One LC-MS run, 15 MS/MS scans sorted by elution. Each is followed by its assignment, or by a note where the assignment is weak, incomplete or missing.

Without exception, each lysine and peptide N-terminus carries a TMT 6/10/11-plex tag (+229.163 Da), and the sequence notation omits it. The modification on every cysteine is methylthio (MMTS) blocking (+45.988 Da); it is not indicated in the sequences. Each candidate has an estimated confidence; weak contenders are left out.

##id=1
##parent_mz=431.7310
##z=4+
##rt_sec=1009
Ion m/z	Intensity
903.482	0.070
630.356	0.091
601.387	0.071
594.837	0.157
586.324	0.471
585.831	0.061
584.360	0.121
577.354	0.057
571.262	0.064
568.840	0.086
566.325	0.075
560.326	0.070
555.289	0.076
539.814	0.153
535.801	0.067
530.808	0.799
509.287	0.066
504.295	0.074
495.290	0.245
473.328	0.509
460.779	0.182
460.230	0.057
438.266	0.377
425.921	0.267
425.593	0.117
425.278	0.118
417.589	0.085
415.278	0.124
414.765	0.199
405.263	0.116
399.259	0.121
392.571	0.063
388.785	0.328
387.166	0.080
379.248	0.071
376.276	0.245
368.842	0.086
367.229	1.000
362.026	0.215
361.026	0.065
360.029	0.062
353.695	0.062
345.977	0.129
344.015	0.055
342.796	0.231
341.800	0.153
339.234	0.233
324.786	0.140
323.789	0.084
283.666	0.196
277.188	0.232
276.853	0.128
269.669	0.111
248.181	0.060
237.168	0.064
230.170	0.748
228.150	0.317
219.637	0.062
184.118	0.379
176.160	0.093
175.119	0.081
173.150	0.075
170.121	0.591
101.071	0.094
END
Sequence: HAQAS[Phospho]YRQPK - 99%
Share of listed intensity explained: 50%
Bond coverage: 8 of 9
Annotation: 101.071 imm. Q, 184.118 b1++, 219.637 b2++, 230.170 intact tag, 237.168 y2++, 283.666 b3++, 339.234 a1+, 353.695 b5-H3PO4++, 367.229 b1+, 376.276 y1+, 379.248 y4++, 438.266 b2+, 460.779 y5++, 473.328 y2+, 495.290 y6-H3PO4++, 530.808 y7-H3PO4++, 566.325 b3+, 584.360 y3-NH3+, 594.837 y8-H3PO4++, 601.387 y3+, 630.356 y9-H3PO4++

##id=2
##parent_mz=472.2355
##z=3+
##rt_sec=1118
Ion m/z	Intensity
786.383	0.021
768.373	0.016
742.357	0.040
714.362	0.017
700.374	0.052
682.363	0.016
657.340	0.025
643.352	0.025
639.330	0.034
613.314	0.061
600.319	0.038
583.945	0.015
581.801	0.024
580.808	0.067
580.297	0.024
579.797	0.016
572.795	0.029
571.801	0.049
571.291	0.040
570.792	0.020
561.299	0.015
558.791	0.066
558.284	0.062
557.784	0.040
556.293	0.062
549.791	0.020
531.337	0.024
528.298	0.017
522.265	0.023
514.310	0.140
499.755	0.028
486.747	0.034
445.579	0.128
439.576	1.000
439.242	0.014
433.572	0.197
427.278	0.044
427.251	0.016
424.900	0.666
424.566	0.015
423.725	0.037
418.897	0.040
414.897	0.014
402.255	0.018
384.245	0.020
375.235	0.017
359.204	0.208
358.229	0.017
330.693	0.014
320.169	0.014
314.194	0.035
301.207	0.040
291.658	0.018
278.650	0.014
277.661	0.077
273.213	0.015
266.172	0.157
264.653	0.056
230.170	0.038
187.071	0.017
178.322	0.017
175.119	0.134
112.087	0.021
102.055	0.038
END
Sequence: ATS[Phospho]EGESLRR - 95%; else AT[Phospho]SEGESLRR - 5%
Share of listed intensity explained: 51%
Bond coverage: 7 of 9
Annotation, assuming the first: 102.055 imm. E, 112.087 imm. R-NH3, 175.119 y1+, 187.071 internal EG, 230.170 intact tag, 266.172 y4++, 273.213 a1+, 301.207 b1+, 314.194 y2-NH3+, 330.693 y5++, 359.204 y6++, 384.245 b2-H2O+, 402.255 b2+, 423.725 y7++, 427.278 y3-NH3+, 439.576 parent-H3PO4+++, 514.310 y4-NH3+, 531.337 y4+, 571.801 b9-H3PO4++, 600.319 b4-H3PO4+, 643.352 y5-NH3+, 657.340 b5-H3PO4+, 700.374 y6-NH3+, 786.383 b6-H3PO4+

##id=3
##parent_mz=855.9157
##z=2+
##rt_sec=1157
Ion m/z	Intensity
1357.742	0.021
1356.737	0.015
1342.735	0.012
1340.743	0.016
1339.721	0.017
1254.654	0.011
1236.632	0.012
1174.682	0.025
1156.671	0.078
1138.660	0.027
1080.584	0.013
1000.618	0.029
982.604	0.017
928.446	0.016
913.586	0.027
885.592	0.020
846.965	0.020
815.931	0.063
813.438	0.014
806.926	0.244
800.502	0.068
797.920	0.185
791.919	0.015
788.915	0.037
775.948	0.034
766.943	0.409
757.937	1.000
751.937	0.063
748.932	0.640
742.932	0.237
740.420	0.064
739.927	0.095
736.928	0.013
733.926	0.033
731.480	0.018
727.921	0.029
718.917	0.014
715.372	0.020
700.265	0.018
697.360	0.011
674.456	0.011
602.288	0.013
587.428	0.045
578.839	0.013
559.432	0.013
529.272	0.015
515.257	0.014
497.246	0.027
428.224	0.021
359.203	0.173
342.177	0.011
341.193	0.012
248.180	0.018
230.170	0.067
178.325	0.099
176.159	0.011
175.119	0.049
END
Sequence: KSGS[Phospho]ISSS[Phospho]PSR - 95%
Share of listed intensity explained: 20%
Bond coverage: 6 of 10
Annotation: 175.119 y1+, 230.170 intact tag, 341.193 y3-H2O+, 342.177 y3-NH3+, 359.203 y3+, 428.224 y4-H3PO4+, 515.257 y5-H3PO4+, 559.432 a1+, 587.428 b1+, 602.288 y6-H3PO4+, 674.456 b2+, 700.265 y6+, 715.372 y7-H3PO4+, 731.480 b3+, 800.502 b4-H3PO4+, 806.926 parent-H3PO4++, 913.586 b5-H3PO4+, 1000.618 b6-H3PO4+, 1080.584 b6-H2O+, 1254.654 b8-H3PO4+

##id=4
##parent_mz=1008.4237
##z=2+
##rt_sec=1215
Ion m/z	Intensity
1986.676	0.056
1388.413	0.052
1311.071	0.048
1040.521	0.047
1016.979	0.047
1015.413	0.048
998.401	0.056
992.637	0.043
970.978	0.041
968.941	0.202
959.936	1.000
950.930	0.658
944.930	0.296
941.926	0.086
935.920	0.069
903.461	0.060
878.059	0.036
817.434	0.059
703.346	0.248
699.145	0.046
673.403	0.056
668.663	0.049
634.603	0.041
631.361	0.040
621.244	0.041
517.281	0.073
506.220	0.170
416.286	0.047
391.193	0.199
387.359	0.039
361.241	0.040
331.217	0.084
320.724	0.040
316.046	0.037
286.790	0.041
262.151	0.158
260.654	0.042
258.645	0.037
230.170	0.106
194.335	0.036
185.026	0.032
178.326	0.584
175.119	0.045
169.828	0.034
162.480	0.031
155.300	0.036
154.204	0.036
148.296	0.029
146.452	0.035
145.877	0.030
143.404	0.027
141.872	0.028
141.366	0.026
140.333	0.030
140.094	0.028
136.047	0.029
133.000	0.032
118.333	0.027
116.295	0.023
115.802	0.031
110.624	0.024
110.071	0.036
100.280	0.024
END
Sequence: TGEADLSHTSS[Phospho]DDESR - 35%; else TGEADLSHTS[Phospho]SDDESR - 35%; else TGEADLSHT[Phospho]SSDDESR - 25%
Annotation, assuming the first: 110.071 imm. H, 175.119 y1+, 230.170 intact tag, 262.151 y2+, 331.217 b1+, 391.193 y3+, 506.220 y4+, 517.281 b3+, 621.244 y5+, 703.346 b5+, 903.461 b7+, 1015.413 y9-H3PO4+, 1040.521 b8+

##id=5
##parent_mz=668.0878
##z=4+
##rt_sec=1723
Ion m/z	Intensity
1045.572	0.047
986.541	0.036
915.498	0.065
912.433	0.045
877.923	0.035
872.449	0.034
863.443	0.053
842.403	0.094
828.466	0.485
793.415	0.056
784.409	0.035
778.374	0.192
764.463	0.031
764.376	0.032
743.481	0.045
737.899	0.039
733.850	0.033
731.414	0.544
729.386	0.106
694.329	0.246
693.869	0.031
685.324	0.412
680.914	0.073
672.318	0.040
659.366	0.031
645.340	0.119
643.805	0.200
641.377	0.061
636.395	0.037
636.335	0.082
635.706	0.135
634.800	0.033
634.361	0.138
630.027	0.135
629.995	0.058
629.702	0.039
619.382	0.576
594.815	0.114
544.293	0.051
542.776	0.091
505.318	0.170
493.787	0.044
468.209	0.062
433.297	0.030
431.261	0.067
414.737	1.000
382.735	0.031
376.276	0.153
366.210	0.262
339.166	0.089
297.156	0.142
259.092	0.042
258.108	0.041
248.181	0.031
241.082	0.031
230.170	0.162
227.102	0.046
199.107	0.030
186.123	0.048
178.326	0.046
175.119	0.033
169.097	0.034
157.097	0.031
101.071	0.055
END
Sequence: KSS[Phospho]QDSDTPAQASPPEEK - 60%; else KS[Phospho]SQDSDTPAQASPPEEK - 40%
Annotation, assuming the first: 101.071 imm. Q, 169.097 internal PA, 199.107 internal TP, 227.102 internal PE, 230.170 intact tag, 241.082 internal EE-H2O, 259.092 internal EE, 297.156 internal PAQ, 366.210 y4++, 376.276 y1+, 414.737 y5++, 493.787 b5-H3PO4++, 505.318 y2+, 542.776 b5++, 594.815 b7-H3PO4++, 634.361 y3+, 634.800 b7-H2O++, 643.805 b7++, 645.340 b8-H3PO4++, 685.324 b8-H2O++, 693.869 b9-H3PO4++, 694.329 b8++, 729.386 b10-H3PO4++, 731.414 y4+, 733.850 b9-H2O++, 743.481 b3-H3PO4+, 778.374 b10++, 793.415 b11-H3PO4++, 828.466 y5+, 842.403 b11++, 872.449 b13-H3PO4++, 877.923 b12++, 912.433 b13-H2O++, 915.498 y6+, 986.541 y7+

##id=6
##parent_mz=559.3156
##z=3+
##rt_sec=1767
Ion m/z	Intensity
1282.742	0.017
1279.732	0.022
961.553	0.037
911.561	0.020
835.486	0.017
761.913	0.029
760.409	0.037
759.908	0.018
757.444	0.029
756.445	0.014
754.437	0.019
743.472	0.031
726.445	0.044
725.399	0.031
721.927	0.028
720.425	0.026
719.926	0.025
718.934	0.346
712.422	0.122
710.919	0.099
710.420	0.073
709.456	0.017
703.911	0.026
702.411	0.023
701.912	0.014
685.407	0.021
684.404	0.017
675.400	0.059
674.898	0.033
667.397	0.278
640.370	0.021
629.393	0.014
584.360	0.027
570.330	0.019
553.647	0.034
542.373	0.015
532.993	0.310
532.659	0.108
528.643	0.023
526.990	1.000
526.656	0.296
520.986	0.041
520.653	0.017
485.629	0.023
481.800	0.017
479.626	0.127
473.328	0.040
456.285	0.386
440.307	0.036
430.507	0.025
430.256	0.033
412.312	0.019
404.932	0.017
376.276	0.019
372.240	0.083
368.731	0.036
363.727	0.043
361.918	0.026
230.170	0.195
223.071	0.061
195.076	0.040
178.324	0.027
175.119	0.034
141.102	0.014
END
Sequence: PLSGT[Phospho]PAPNKR - 98%
Share of listed intensity explained: 32%
Bond coverage: 5 of 10
Annotation: 175.119 y1+, 230.170 intact tag, 363.727 y4-NH3++, 372.240 y4++, 412.312 a2+, 440.307 b2+, 456.285 y6++, 526.656 parent-H3PO4+++, 584.360 b4+, 629.393 y3-NH3+, 667.397 b5-H3PO4+, 726.445 y4-NH3+, 743.472 y4+, 835.486 b7-H3PO4+, 911.561 y6+

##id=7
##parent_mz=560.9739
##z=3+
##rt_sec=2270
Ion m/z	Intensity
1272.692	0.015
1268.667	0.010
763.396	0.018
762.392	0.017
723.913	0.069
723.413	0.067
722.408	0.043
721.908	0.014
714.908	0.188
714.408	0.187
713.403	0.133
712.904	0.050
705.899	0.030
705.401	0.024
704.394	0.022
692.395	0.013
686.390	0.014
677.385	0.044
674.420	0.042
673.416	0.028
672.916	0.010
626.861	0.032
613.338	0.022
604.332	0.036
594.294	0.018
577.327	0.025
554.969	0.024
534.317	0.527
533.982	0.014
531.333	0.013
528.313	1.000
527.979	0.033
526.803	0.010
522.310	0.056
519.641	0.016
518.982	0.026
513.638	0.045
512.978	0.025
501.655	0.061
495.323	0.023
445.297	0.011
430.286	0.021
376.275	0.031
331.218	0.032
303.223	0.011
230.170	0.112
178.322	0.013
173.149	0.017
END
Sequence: TVTTKCS[Phospho]K - 98%
Share of listed intensity explained: 43%
Bond coverage: 5 of 7
Annotation: 230.170 intact tag, 303.223 a1+, 331.218 b1+, 376.275 y1+, 430.286 b2+, 445.297 y2-H3PO4+, 495.323 b5++, 526.803 y5-H3PO4++, 528.313 parent-H3PO4+++, 531.333 b3+, 554.969 parent-H2O+++, 577.327 y6-H3PO4++, 594.294 y3-H3PO4+, 604.332 b7-H3PO4++, 626.861 y7-H3PO4++

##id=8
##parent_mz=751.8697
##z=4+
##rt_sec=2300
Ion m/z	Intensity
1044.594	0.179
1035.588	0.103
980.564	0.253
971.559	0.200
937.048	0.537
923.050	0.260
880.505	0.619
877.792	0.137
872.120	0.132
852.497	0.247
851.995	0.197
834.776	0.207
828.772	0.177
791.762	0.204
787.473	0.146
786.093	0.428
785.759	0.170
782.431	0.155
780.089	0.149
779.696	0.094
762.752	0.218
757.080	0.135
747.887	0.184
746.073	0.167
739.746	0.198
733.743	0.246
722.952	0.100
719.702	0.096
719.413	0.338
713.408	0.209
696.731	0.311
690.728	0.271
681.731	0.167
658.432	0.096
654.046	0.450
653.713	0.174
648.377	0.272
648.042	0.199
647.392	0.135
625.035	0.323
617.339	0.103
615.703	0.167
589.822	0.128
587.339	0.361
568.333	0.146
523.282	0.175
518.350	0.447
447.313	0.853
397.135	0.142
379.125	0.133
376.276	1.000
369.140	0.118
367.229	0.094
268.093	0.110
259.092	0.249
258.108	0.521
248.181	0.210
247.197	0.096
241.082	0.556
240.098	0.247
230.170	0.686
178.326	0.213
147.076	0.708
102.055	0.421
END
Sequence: KLEKEEEEGISQES[Phospho]SEEEQ - 45%; else KLEKEEEEGISQESS[Phospho]EEEQ - 45%; else KLEKEEEEGIS[Phospho]QESSEEEQ - 5%
Annotation, assuming the first: 102.055 imm. E, 147.076 y1+, 230.170 intact tag, 258.108 y2-H2O+, 259.092 y2-NH3+, 568.333 b8+++, 587.339 b9+++, 625.035 b10+++, 654.046 b11+++, 658.432 b5++, 696.731 b12+++, 722.952 b6++, 739.746 b13+++, 787.473 b7++, 851.995 b8++, 852.497 b8++ 13C, 880.505 b9++, 937.048 b10++, 971.559 b11-H2O++, 980.564 b11++, 1035.588 b12-H2O++, 1044.594 b12++

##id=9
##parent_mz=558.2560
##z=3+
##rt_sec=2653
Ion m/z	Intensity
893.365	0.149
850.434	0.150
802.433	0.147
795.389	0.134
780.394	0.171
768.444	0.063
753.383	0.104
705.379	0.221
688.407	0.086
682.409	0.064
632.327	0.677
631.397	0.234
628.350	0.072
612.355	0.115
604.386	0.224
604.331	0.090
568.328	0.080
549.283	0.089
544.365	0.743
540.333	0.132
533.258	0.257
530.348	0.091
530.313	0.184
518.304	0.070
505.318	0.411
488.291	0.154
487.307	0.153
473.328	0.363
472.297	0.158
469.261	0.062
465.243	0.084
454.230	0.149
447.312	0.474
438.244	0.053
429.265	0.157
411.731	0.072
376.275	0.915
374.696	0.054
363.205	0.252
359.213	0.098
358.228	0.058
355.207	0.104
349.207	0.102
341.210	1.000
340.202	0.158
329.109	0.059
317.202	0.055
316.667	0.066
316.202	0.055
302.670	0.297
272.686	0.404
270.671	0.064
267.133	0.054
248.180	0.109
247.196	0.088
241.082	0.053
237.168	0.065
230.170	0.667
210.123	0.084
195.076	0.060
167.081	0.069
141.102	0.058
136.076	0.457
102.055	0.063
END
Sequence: SM[Oxidation]S[Phospho]VYCSPAK - 95%
Share of listed intensity explained: 44%
Bond coverage: 6 of 9
Annotation: 136.076 imm. Y, 230.170 intact tag, 272.686 y3++, 316.202 y4++, 317.202 b1+, 376.275 y1+, 447.312 y2+, 533.258 b3-H3PO4+, 544.365 y3+, 631.397 y4+, 632.327 b4-H3PO4+, 780.394 y5+, 795.389 b5-H3PO4+, 893.365 b5+

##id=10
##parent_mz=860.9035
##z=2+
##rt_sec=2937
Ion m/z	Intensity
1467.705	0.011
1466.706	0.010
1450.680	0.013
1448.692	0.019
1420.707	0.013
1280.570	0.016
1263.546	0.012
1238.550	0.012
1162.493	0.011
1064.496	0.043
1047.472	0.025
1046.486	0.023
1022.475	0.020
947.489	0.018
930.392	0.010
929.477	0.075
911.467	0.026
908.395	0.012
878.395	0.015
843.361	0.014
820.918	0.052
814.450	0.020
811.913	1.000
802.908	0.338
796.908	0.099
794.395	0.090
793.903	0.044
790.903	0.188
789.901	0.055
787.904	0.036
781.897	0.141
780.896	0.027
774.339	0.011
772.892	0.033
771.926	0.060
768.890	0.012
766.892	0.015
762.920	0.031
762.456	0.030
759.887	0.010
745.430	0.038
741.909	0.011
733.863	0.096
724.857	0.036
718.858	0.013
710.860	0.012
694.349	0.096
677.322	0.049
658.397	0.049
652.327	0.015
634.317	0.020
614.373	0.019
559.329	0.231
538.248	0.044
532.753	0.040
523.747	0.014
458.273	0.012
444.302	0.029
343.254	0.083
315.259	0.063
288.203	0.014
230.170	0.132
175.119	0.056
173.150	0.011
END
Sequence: ITDVSS[Phospho]DRCTIR - 98%
Share of listed intensity explained: 55%
Bond coverage: 9 of 11
Annotation: 175.119 y1+, 230.170 intact tag, 288.203 y2+, 315.259 a1+, 343.254 b1+, 444.302 b2+, 532.753 y9-H3PO4++, 538.248 y4+, 559.329 b3+, 658.397 b4+, 677.322 y5-NH3+, 694.349 y5+, 724.857 b11-H3PO4++, 745.430 b5+, 811.913 parent-H3PO4++, 814.450 b6-H3PO4+, 878.395 y7-H3PO4+, 929.477 b7-H3PO4+, 1064.496 y9-H3PO4+, 1280.570 y11-H3PO4+

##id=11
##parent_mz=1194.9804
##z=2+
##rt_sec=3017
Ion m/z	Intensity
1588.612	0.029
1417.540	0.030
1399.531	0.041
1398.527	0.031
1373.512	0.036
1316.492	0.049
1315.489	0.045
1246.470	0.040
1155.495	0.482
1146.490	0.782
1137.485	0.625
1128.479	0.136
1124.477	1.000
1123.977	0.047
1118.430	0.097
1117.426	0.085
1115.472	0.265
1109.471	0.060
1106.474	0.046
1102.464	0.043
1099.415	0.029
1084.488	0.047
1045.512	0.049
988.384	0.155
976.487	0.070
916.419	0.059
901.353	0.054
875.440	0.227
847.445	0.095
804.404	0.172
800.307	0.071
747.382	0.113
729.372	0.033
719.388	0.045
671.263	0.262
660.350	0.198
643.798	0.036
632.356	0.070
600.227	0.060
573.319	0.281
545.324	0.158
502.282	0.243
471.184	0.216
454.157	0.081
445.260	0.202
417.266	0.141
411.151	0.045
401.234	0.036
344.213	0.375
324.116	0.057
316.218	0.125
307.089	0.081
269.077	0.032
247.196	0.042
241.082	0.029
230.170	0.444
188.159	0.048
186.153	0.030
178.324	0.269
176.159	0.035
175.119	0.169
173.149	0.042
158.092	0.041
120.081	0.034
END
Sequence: NTGASSGATS[Phospho]EESTEAEFCR - 99%
Share of listed intensity explained: 51%
Bond coverage: 19 of 19
Annotation: 120.081 imm. F, 158.092 y1-NH3+, 175.119 y1+, 230.170 intact tag, 307.089 y2-NH3+, 316.218 a1+, 324.116 y2+, 344.213 b1+, 417.266 a2+, 445.260 b2+, 454.157 y3-NH3+, 471.184 y3+, 502.282 b3+, 545.324 a4+, 573.319 b4+, 600.227 y4+, 632.356 a5+, 660.350 b5+, 671.263 y5+, 719.388 a6+, 729.372 b6-H2O+, 747.382 b6+, 800.307 y6+, 804.404 b7+, 847.445 a8+, 875.440 b8+, 901.353 y7+, 976.487 b9+, 988.384 y8+, 1045.512 b10-H3PO4+, 1099.415 y9-H2O+, 1117.426 y9+, 1118.430 y9+ 13C, 1246.470 y10+, 1315.489 y11-H3PO4+, 1316.492 y11-H3PO4+ 13C

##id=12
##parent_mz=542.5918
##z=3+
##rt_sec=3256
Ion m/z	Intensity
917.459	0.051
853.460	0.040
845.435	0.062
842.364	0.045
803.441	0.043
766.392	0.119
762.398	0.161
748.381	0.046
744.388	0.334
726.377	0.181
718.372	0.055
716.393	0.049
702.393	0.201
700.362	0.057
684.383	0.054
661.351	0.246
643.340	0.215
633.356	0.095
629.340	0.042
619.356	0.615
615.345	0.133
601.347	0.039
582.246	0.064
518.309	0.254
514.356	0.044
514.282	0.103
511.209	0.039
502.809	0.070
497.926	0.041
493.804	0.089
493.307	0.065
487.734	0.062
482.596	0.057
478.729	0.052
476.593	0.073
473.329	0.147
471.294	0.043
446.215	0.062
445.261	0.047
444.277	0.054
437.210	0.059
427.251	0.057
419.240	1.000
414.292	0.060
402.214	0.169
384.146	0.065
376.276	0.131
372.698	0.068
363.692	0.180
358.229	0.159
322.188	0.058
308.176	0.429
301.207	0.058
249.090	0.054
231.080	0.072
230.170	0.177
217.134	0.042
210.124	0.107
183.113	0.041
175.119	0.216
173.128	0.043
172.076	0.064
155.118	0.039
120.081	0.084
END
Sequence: AGSS[Phospho]FTM[Oxidation]TVPFR - 85%; else AGS[Phospho]SFTM[Oxidation]TVPFR - 10%
Share of listed intensity explained: 55%
Bond coverage: 9 of 11
Annotation, assuming the first: 120.081 imm. F, 175.119 y1+, 210.124 y3++, 230.170 intact tag, 231.080 internal TM[Oxidation]-H2O, 249.090 internal TM[Oxidation], 301.207 b1+, 322.188 y2+, 358.229 b2+, 402.214 y3-NH3+, 419.240 y3+, 427.251 b3-H2O+, 445.261 b3+, 514.282 b4-H3PO4+, 518.309 y4+, 582.246 y9-H2O++, 601.347 y5-H2O+, 619.356 y5+, 661.351 b5-H3PO4+, 702.393 y6-CH4SO+, 748.381 y6-H2O+, 762.398 b6-H3PO4+, 766.392 y6+, 803.441 y7-CH4SO+, 842.364 b6-H2O+

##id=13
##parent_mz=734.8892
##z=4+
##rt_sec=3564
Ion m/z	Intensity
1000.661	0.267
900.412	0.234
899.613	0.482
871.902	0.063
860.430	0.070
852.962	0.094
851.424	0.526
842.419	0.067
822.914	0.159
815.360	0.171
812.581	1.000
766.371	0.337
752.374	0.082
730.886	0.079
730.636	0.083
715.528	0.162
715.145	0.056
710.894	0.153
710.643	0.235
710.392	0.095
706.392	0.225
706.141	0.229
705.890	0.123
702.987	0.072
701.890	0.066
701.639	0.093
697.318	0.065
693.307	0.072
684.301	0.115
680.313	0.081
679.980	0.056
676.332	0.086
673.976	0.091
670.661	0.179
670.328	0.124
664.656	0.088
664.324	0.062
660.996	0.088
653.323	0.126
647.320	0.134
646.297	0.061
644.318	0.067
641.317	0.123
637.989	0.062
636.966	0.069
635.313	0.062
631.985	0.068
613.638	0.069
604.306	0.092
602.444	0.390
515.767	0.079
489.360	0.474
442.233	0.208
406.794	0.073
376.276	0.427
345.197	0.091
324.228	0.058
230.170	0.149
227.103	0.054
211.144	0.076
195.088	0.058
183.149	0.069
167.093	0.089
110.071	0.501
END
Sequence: DQQRGS[Phospho]FSSTPELGHTSPLLLK - 95%
Share of listed intensity explained: 73%
Bond coverage: 11 of 21
Annotation: 110.071 imm. H, 167.093 internal GH-CO, 183.149 internal PL-CO, 195.088 internal GH, 211.144 internal PL, 227.103 internal PE, 230.170 intact tag, 324.228 internal PLL, 345.197 b1+, 376.276 y1+, 406.794 y5++, 442.233 b6-H3PO4++, 489.360 y2+, 515.767 b7-H3PO4++, 602.444 y3+, 635.313 internal PELGHT, 646.297 b15+++, 653.323 b10-H3PO4++, 679.980 b16+++, 680.313 b16+++ 13C, 693.307 b10-H2O++, 710.392 parent-H3PO4++++, 710.643 parent-H3PO4++++ 13C, 710.894 parent-H3PO4++++ 13C2, 715.528 y4+, 730.636 parent-NH3++++, 730.886 parent-NH3++++ 13C, 766.371 b12-H3PO4++, 812.581 y5+, 815.360 b12++, 822.914 b13-H3PO4++, 851.424 b14-H3PO4++, 871.902 b13++, 899.613 y6+, 900.412 b14++, 1000.661 y7+

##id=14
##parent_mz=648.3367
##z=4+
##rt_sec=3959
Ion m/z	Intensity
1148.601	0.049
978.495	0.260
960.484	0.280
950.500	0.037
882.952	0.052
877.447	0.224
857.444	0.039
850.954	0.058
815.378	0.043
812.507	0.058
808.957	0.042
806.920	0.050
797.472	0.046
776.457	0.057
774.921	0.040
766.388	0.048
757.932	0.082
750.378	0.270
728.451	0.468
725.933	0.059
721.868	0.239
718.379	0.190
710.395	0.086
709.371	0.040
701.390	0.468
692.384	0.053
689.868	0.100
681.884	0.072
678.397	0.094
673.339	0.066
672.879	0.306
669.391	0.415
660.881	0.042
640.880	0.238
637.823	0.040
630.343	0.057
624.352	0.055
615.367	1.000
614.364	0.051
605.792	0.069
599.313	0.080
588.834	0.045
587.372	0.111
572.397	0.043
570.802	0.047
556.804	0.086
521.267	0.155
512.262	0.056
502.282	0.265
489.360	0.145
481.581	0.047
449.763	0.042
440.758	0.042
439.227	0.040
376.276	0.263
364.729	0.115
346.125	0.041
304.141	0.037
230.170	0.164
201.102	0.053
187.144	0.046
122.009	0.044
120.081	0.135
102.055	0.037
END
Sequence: NTGIICTIGPASRS[Phospho]VEM[Oxidation]LK - 55%; else NTGIICTIGPAS[Phospho]RSVEM[Oxidation]LK - 45%
Annotation, assuming the first: 102.055 imm. E, 230.170 intact tag, 376.276 y1+, 481.581 y10+++, 489.360 y2+, 502.282 b3+, 572.397 y3-CH4SO+, 587.372 a4+, 588.834 y8-H3PO4++, 615.367 b4+, 624.352 y9-H3PO4++, 637.823 y8++, 672.879 y10-H3PO4++, 673.339 y9++, 689.868 y10-CH4SO++, 701.390 y11-H3PO4++, 718.379 y11-CH4SO++, 721.868 y10++, 728.451 b5+, 750.378 y11++, 757.932 y12-H3PO4++, 774.921 y12-CH4SO++, 806.920 y12++, 857.444 y13++, 877.447 b6+, 882.952 y14-H3PO4++, 950.500 a7+, 960.484 b7-H2O+, 978.495 b7+, 1148.601 b9+

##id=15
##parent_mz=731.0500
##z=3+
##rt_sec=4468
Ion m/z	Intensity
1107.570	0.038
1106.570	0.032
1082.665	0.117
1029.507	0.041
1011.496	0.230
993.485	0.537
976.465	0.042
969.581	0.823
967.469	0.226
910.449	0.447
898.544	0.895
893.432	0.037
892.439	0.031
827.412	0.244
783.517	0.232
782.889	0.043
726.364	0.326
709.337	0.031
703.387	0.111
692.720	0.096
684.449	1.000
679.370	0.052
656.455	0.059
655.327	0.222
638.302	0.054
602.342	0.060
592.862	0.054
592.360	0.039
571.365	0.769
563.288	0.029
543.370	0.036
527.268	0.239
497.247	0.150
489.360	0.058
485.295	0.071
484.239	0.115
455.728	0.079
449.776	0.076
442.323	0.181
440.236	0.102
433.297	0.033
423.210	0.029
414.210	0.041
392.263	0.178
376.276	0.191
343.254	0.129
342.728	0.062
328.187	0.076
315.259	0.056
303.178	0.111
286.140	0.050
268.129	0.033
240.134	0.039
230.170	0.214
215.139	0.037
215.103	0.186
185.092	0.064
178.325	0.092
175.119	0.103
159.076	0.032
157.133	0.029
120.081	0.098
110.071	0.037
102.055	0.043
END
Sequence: IVEIVDAITT[Phospho]TAQSHQR - 98%
Share of listed intensity explained: 72%
Bond coverage: 15 of 16
Annotation: 102.055 imm. E, 110.071 imm. H, 175.119 y1+, 215.103 internal VD, 215.139 internal IT, 230.170 intact tag, 286.140 internal VDA, 303.178 y2+, 315.259 a1+, 328.187 internal IVD, 343.254 b1+, 414.210 y7++, 423.210 y3-NH3+, 440.236 y3+, 442.323 b2+, 455.728 y8-H3PO4++, 527.268 y4+, 543.370 a3+, 571.365 b3+, 638.302 y5-NH3+, 655.327 y5+, 656.455 a4+, 684.449 b4+, 709.337 y6-NH3+, 726.364 y6+, 783.517 b5+, 827.412 y7+, 898.544 b6+, 910.449 y8-H3PO4+, 969.581 b7+, 1011.496 y9-H3PO4+, 1082.665 b8+

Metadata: The sample comes from Mus musculus. The study asks how the natural compound Corylin delays aging in mice, using proteome, phosphoproteome and lysine acetylome profiling of quadriceps, kidney and liver from male and female mice. Young, aged, and aged Corylin-treated mice are compared, with samples multiplexed by TMT 10-plex labeling alongside a pooled reference channel. These runs are the phosphoproteome part. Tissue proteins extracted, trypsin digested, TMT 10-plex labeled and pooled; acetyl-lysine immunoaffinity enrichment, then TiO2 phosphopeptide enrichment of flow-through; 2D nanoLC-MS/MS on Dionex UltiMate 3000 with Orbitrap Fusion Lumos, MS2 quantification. Sample details: strain: C57BL/6J; material: quadriceps muscle; extract: TiO2 phosphopeptide enrichment (acetyl-lysine flow-through); sex: male; mixed groups: young, aged, aged + Corylin, pooled reference. Proteolysis: trypsin. Instrument used: Orbitrap Fusion Lumos.